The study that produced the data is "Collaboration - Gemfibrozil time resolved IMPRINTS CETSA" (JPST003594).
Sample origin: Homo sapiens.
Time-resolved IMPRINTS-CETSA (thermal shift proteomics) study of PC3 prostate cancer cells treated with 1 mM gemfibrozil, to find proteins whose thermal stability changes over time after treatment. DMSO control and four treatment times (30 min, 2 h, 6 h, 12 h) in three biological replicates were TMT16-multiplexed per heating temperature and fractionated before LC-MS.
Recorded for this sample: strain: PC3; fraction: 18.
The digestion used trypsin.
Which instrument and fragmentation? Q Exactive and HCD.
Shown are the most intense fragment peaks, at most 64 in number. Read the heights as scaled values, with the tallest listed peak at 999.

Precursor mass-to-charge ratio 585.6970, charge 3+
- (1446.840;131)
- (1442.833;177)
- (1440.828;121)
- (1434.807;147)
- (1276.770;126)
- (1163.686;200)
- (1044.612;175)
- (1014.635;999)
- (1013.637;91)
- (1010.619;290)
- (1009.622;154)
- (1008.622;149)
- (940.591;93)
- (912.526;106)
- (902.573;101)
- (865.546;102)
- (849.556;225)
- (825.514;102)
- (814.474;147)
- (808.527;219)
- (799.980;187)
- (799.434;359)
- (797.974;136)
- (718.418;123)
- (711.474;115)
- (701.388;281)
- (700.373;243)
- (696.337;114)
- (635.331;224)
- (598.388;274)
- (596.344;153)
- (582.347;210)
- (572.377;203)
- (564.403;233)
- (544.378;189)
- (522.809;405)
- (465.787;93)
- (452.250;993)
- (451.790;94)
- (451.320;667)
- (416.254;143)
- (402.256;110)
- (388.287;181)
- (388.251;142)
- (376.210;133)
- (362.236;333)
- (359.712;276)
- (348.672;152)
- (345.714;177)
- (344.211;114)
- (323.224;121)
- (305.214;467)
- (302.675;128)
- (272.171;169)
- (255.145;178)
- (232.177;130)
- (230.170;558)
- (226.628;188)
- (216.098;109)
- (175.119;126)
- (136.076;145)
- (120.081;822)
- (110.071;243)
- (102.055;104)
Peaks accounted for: y1 +K[TMTpro] = 451.320, y2 +L = 564.403, y3 +F = 711.474, y4 +N = 825.514, b3 +[TMTpro]-RQE = 718.418, b3^2 = 359.712, b4^2 +L = 416.254, b5^2 +V = 465.787, b6 +N = 1044.612, b6^2 = 522.809, b7^2 +F = 596.344, b3-NH3 = 701.388, b4-NH3 = 814.474, E immonium = 102.055, F immonium = 120.081, tag ion = 305.214
Leading candidate: [TMTpro]-RQELVNFLK[TMTpro], probability 99%
Modified residues: a TMTpro tag on the N-terminus and a TMTpro tag on K9; Chemical formula: C68[13C]14H137N17[15N]4O20; Calculated monoisotopic mass: 1754.0700 Da; Mass error: -0.5 ppm; Explained intensity: 30%